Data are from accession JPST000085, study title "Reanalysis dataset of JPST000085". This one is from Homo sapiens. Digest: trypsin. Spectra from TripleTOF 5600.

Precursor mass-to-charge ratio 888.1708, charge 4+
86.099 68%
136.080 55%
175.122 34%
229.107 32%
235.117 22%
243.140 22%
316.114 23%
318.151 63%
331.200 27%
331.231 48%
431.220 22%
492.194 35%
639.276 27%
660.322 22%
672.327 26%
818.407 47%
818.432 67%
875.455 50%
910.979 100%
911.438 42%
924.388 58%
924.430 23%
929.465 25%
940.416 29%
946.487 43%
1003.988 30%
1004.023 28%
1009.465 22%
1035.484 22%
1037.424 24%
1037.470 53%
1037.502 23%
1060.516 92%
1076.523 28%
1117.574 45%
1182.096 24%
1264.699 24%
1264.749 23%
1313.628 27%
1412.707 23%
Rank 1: YDVWSMGVVLYVMVTGC[Carbamidomethyl]MPFDDSDIAGLPRR
Confidence: 0.50
Neutral mass: 3548.654 Da
Annotation: 86.10 L/I immonium, 672.33 y12-H2O++, 1003.99 y18++, 1037.47 b9, 1313.63 b11, 1412.71 b12